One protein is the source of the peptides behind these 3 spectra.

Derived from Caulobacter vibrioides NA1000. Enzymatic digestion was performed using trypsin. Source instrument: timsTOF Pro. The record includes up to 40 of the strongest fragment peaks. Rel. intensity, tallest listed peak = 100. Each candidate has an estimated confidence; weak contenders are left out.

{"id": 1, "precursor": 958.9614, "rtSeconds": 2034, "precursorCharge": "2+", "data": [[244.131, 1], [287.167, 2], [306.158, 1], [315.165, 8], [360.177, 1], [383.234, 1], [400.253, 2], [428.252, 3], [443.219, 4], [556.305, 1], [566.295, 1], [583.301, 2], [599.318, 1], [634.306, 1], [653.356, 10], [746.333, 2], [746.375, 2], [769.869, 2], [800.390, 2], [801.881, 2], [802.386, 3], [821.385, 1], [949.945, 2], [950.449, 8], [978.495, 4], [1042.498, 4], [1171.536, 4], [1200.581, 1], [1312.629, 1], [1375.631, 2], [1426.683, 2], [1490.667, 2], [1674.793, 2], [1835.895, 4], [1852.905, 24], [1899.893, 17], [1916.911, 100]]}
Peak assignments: prec = 1916.911; y5 = 653.356; b4 = 315.165; prec-NH3 2+ = 950.449; y3 = 443.219; y9 = 1042.498; y9-CH4SO = 978.495; y10 = 1171.536; b5 = 428.252; b8 = 746.375; y12 = 1375.631; y6 = 800.390; y14 2+ = 801.881; prec-H2O 2+ = 949.945; b3 = 244.131; y4 = 556.305; b7 = 599.318; y2 = 306.158
Plausible peptides: {"SGVAINGFEGGQM[Oxidation]PLHMR": 0.99}

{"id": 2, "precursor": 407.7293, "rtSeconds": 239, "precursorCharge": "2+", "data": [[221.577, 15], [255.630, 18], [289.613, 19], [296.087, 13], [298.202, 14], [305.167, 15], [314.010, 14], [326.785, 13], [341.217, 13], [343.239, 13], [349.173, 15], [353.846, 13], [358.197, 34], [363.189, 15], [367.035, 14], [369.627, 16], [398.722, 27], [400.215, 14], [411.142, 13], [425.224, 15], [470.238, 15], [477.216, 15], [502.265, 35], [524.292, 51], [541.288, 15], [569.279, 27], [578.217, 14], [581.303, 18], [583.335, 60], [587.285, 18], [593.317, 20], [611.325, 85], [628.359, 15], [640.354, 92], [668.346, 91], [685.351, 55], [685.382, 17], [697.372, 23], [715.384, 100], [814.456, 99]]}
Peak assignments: y8 = 715.384; prec = 814.456; y7-H2O = 640.354; b8 = 668.346; b7 = 611.325; b6 = 524.292; y6 = 502.265; y8 2+ = 358.197; prec-H2O 2+ = 398.722; y8-H2O = 697.372; b7-H2O = 593.317
Plausible peptides: {"VGRGPGSGK": 0.99}

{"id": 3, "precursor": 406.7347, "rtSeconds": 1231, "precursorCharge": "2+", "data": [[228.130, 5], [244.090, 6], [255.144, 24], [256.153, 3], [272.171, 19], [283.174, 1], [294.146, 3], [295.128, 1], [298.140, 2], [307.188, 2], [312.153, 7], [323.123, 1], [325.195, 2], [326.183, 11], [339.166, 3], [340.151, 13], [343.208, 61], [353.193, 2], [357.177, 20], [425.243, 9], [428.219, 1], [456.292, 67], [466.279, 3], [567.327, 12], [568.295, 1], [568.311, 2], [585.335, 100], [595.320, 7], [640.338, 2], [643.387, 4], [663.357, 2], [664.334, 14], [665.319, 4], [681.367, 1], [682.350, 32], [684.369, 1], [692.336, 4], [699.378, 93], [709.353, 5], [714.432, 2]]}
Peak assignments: y5 = 585.335; y6 = 699.378; y4 = 456.292; y3 = 343.208; y6-NH3 = 682.350; y2-NH3 = 255.144; b3 = 357.177; y2 = 272.171; b3-NH3 = 340.151; y5-H2O = 567.327; y3-NH3 = 326.183; NE internal = 244.090; b3-H2O = 339.166; y3-H2O = 325.195; y5-NH3 = 568.311; y6-H2O = 681.367
Plausible peptides: {"LNELAPR": 0.99}

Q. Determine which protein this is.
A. Large ribosomal subunit protein uL15 (rplO, B8H4F3).

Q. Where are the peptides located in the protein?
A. LNELAPR (4-10), VGRGPGSGK (20-28), SGVAINGFEGGQMPLHMR (43-60).

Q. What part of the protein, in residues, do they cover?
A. 34 of 161 residues, which is 21%.